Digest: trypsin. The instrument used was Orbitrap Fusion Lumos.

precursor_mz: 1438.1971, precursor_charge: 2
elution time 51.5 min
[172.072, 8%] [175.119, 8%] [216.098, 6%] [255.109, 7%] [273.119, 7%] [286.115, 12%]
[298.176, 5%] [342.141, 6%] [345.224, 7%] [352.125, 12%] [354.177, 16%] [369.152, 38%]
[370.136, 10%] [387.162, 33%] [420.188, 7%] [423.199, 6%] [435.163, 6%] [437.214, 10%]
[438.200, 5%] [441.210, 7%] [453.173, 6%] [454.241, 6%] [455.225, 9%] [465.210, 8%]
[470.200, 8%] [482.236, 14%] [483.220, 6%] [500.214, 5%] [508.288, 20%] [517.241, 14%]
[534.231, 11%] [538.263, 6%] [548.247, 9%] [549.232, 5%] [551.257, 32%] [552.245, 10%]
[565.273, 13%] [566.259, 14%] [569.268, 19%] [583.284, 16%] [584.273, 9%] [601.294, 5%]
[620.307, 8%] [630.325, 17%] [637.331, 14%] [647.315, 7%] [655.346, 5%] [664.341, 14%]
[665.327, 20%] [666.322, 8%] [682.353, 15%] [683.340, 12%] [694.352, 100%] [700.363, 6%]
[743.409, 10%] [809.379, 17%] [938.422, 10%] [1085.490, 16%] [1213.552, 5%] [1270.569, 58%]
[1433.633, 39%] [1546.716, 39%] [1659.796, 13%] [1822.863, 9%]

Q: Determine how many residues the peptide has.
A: 26 residues.

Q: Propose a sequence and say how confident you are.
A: NGNTITVPAGQYILYGQFEDGEYGIR
Est. probability: 0.99
Runners-up: none found

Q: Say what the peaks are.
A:
175.119	y1 +R
345.224	y3 +GI
508.288	y4 +Y
637.331	y5 +E
694.352	y6 +G
809.379	y7 +D
938.422	y8 +E
1085.490	y9 +F
1213.552	y10 +Q
1270.569	y11 +G
1433.633	y12 +Y
1546.716	y13 +L
1659.796	y14 +I
1822.863	y15 +Y
172.072	b2 +NG
286.115	b3 +N
387.162	b4 +T
601.294	b6 +IT
700.363	b7 +V
620.307	y5-NH3
369.152	b4-H2O
370.136	b4-NH3
482.236	b5-H2O
483.220	b5-NH3
583.284	b6-H2O
584.273	b6-NH3
682.353	b7-H2O
683.340	b7-NH3
216.098	int. NT
255.109	int. GNT-H2O
273.119	int. GNT
298.176	int. TVP
354.177	int. PAGQ
420.188	int. AGQY
517.241	int. PAGQY
630.325	int. PAGQYI

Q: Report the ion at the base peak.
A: The peak at m/z 694.352 belongs to y6, i.e. the last 6 residues (GEYGIR), charge 1+.

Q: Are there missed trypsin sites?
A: The peptide contains none.

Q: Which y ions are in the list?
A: y1, y3, y4, y5, y6, y7, y8, y9, y10, y11, y12, y13, y14 and y15.

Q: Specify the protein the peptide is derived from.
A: Lipocalin-like domain-containing protein (CTM62_07355, A0A2D3L7J7), residues 107 to 132 (shared; other genes: 5).